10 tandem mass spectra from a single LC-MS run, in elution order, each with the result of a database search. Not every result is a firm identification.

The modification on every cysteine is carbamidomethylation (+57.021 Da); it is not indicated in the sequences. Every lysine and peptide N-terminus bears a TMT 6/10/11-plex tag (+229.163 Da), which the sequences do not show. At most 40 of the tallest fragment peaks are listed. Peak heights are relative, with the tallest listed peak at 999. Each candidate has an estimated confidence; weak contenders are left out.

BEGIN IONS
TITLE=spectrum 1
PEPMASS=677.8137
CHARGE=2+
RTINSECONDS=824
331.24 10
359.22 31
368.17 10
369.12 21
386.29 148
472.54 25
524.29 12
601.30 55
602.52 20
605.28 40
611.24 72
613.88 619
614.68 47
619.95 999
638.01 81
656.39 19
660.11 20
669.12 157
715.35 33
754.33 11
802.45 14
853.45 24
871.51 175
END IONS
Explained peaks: y3+ = 386.29, b1+ = 359.22, b3+ = 601.30, b4+ = 715.35, b5+ = 802.45, y6-H3PO4+ = 656.39, b6-H3PO4+ = 871.51, a1+ = 331.24, p-H2O++ = 669.12
Suggested sequence: EIENSS[Phospho]PNR (confidence 98%)
Intensity explained: 24%; Bond coverage: 5 of 8

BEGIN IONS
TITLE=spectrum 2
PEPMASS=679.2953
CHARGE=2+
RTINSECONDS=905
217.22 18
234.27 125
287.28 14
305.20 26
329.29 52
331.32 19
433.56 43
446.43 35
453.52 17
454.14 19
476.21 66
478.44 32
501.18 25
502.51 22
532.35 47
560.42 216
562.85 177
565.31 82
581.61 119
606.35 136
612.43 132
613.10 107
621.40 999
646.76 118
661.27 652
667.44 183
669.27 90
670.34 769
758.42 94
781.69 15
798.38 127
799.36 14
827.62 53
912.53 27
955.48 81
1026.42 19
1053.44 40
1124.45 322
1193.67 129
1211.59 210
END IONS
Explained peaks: y2+ = 234.27, y3+ = 305.20, y4+ = 433.56, y7+ = 798.38, y8+ = 912.53, b2+ = 446.43, b3+ = 560.42, b5+ = 758.42, b7+ = 1053.44, b8+ = 1124.45, b9+ = 1211.59, y5-H3PO4+ = 502.51, b6-H3PO4+ = 827.62, b7-H3PO4+ = 955.48, b8-H3PO4+ = 1026.42, b9-H2O+ = 1193.67, a3+ = 532.35, p-H2O++ = 670.34, y7+ isotope = 799.36
Suggested sequence: SENPTS[Phospho]QASQ (confidence 95%)
Intensity explained: 44%; Bond coverage: 7 of 9

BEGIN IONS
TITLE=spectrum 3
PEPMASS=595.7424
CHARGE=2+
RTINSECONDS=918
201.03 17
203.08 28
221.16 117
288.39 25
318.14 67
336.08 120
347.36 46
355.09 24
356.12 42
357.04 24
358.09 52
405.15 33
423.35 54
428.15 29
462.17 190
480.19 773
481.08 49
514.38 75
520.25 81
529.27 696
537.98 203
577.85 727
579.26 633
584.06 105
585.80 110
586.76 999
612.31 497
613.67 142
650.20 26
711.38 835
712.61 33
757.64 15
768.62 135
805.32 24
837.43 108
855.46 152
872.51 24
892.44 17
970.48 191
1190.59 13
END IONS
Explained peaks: y2+ = 221.16, y3+ = 336.08, y4+ = 423.35, y5+ = 480.19, y6+ = 579.26, y7+ = 650.20, b4+ = 612.31, b5+ = 711.38, b7+ = 855.46, b8+ = 970.48, y2-H2O+ = 203.08, y3-H2O+ = 318.14, y4-H2O+ = 405.15, y5-H2O+ = 462.17, b2-H3PO4+ = 356.12, b4-H3PO4+ = 514.38, b7-H3PO4+ = 757.64, b7-H2O+ = 837.43, b8-H3PO4+ = 872.51, p-H2O++ = 586.76, y5+ isotope = 481.08
Suggested sequence: GS[Phospho]SAVGSDSD (confidence 60%); or GSS[Phospho]AVGSDSD (confidence 40%)
Localization is not certain.

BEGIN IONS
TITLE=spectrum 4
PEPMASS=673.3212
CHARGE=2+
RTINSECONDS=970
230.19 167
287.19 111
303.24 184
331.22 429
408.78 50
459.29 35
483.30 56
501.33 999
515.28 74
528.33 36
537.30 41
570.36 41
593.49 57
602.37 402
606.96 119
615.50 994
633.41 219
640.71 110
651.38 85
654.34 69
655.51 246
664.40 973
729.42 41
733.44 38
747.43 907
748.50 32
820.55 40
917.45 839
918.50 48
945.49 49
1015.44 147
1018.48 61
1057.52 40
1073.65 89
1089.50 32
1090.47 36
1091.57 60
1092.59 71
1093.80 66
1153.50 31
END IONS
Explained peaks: y4+ = 501.33, y8+ = 1015.44, b1+ = 331.22, b3+ = 515.28, y4-H2O+ = 483.30, y5-H3PO4+ = 570.36, y6-H3PO4+ = 733.44, y7-H3PO4+ = 820.55, y8-H3PO4+ = 917.45, y8-H3PO4++ = 459.29, b5-H3PO4+ = 747.43, b7-H3PO4+ = 945.49, b8-H3PO4+ = 1073.65, b8-H2O+ = 1153.50, a1+ or y2+ = 303.24, p-H2O++ = 664.40, b5-H3PO4+ isotope = 748.50
Suggested sequence: TPSYS[Phospho]PTQR (confidence 98%)
Intensity explained: 61%; Bond coverage: 3 of 8

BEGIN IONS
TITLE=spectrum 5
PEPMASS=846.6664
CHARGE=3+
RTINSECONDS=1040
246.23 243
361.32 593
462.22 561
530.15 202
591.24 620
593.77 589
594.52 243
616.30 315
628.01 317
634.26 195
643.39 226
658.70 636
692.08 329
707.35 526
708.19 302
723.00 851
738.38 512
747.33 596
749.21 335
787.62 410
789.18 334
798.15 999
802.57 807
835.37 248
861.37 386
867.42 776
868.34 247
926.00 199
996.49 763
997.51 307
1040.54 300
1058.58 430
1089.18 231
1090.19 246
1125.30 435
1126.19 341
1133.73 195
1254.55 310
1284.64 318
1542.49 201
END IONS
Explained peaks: y2+ = 246.23, y3+ = 361.32, y4+ = 462.22, y5+ = 591.24, y6+ = 738.38, y7+ = 867.42, y8+ = 996.49, y9+ = 1125.30, y10+ = 1254.55, y10++ = 628.01, y11++ = 692.08, b3+ = 616.30, b4+ = 747.33, b5+ = 861.37, b8+ = 1284.64, b9++ = 707.35, b10+ = 1542.49, b15++ = 1089.18, b7-H3PO4+ = 1058.58, b7-H3PO4++ = 530.15, b9-H3PO4++ = 658.70, b10-H3PO4++ = 723.00, b11-H3PO4++ = 787.62, b15-H3PO4++ = 1040.54, b17-H3PO4++ = 1133.73, y7+ isotope = 868.34, y8+ isotope = 997.51, y9+ isotope = 1126.19
Suggested sequence: QEEMNS[Phospho]QQEEEEM[Oxidation]ETDAR (confidence 99%)
Intensity explained: 72%; Bond coverage: 13 of 17

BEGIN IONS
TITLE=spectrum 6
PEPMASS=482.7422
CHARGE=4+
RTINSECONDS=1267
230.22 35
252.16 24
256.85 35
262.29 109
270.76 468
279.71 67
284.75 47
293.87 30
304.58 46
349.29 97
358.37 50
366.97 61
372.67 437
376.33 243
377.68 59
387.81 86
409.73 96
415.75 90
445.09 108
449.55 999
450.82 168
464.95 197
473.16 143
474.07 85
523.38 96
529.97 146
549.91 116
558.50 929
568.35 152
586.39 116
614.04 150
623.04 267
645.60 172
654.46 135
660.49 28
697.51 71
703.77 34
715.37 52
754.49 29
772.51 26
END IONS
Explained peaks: y1+ = 376.33, y2+ = 523.38, y2++ = 262.29, y3+ = 660.49, y4++ = 387.81, y6++ = 529.97, y7++ = 558.50, y7+++ = 372.67, y8++ = 623.04, y8+++ = 415.75, y8-H2O++ = 614.04, b3-H3PO4+ = 473.16, b5-H3PO4+ = 715.37, b6-H3PO4+ = 772.51, b10-H3PO4++ = 654.46
Suggested sequence: SS[Phospho]SLEGFHNHFK (confidence 35%); or S[Phospho]SSLEGFHNHFK (confidence 30%); or SSS[Phospho]LEGFHNHFK (confidence 30%)
Localization is not certain.

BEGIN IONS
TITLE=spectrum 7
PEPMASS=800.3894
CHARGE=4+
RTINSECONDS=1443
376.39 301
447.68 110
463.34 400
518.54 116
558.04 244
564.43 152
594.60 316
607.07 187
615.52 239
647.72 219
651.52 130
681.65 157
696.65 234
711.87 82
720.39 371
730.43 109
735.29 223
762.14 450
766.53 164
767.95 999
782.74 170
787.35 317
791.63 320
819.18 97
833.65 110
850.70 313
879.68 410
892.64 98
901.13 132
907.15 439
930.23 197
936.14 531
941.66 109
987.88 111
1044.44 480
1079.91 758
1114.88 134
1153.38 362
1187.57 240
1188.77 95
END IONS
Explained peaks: y1+ = 376.39, y2+ = 463.34, y3+ = 564.43, y4+ = 651.52, y5+ = 766.53, b17++ = 987.88, b18++ = 1044.44, b19++ = 1079.91, b20++ = 1153.38
Suggested sequence: SAS[Phospho]PTIEAQGTSPAHDNIAFQDSTSK (confidence 45%); or SASPTIEAQGTS[Phospho]PAHDNIAFQDSTSK (confidence 40%); or S[Phospho]ASPTIEAQGTSPAHDNIAFQDSTSK (confidence 5%); or SASPTIEAQGT[Phospho]SPAHDNIAFQDSTSK (confidence 5%)
Localization is not certain.

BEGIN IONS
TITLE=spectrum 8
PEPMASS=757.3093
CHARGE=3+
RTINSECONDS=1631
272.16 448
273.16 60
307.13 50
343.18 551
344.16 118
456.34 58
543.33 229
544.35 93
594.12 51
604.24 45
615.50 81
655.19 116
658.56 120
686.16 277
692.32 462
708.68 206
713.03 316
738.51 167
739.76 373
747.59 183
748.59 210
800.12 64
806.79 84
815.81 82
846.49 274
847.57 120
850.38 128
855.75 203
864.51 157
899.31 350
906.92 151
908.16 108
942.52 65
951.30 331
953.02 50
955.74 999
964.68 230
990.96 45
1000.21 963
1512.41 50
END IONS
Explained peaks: y2+ = 272.16, y3+ = 343.18, y4+ = 456.34, y5+ = 543.33, y12++ = 713.03, y16++ = 955.74, b3+ = 604.24, b5+ = 846.49, b11++ = 800.12, b12++ = 864.51, b14++ = 964.68, b15++ = 1000.21, y6-NH3+ = 655.19, b12-H3PO4++ = 815.81, b15-H2O++ = 990.96, b12-H2O++ or b12-NH3++ = 855.75, b15-H3PO4++ or y8-NH3+ = 951.30, y5+ isotope = 544.35, b5+ isotope = 847.57
Suggested sequence: MNEEISS[Phospho]DSES[Phospho]ESLAPR (confidence 20%); or MNEEISSDS[Phospho]ES[Phospho]ESLAPR (confidence 20%); or MNEEISS[Phospho]DS[Phospho]ESESLAPR (confidence 20%); or MNEEIS[Phospho]SDSES[Phospho]ESLAPR (confidence 10%)
Localization is not certain.

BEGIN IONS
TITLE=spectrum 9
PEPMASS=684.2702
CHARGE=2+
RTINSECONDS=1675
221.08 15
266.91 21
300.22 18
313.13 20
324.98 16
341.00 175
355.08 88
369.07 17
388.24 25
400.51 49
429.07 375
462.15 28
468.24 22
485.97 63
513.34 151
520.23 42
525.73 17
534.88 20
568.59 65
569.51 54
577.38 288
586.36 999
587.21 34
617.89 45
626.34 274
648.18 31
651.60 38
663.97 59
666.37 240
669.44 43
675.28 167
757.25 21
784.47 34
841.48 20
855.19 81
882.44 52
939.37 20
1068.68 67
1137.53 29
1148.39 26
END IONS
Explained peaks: y3+ = 429.07, y7+ = 855.19, b3+ = 513.34, b6+ = 882.44, b7+ = 939.37, b8+ = 1068.68, y4-H3PO4+ = 388.24, y4-H2O+ = 468.24, y7-H3PO4+ = 757.25, b5-H3PO4+ = 669.44, b6-H3PO4+ = 784.47, b7-H3PO4+ = 841.48, b9-H3PO4+ = 1137.53, p-H2O++ = 675.28
Suggested sequence: GIIS[Phospho]SDGES[Phospho]N (confidence 70%); or GIISS[Phospho]DGES[Phospho]N (confidence 25%)
Localization is not certain.

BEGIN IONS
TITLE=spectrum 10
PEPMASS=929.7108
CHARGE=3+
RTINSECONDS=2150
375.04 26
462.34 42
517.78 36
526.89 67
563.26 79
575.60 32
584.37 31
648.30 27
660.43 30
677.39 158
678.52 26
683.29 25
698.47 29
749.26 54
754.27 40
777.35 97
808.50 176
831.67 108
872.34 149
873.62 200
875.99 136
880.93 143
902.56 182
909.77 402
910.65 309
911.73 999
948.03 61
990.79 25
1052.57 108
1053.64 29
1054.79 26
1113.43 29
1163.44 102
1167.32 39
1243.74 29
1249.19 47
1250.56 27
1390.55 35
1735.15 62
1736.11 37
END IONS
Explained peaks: y3+ = 375.04, y4+ = 462.34, y5+ = 563.26, y6+ = 677.39, y7+ = 808.50, y9+ = 1052.57, y9++ = 526.89, y10++ = 584.37, b4+ = 648.30, b5+ = 777.35, b10+ = 1390.55, b18++ = 1163.44, b20++ = 1250.56, y6-NH3+ = 660.43, y6+ isotope = 678.52, y9+ isotope = 1053.64
Suggested sequence: GVDFES[Phospho]SEDDDDDPFMNTSSLR (confidence 50%); or GVDFESS[Phospho]EDDDDDPFMNTSSLR (confidence 45%)
Localization is not certain.

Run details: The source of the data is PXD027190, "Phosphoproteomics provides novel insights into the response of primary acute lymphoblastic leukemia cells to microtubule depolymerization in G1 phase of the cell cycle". This one is from Homo sapiens. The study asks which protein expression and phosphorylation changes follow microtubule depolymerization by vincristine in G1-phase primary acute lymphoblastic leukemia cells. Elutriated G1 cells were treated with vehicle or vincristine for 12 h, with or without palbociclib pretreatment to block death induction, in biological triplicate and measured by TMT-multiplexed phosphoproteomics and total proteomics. Sample conditions: strain: ALL-5 primary acute lymphoblastic leukemia cells; material: cells (G1 phase, elutriated); health: acute lymphoblastic leukemia; medium: Iscove's Modified Dulbecco's Medium with supplements; extract: phosphopeptide enriched (TiO2 and Fe-NTA). Protein cleavage by trypsin. The instrument was Orbitrap Fusion Lumos. Fragment masses are of low resolution, good to about 0.5 m/z.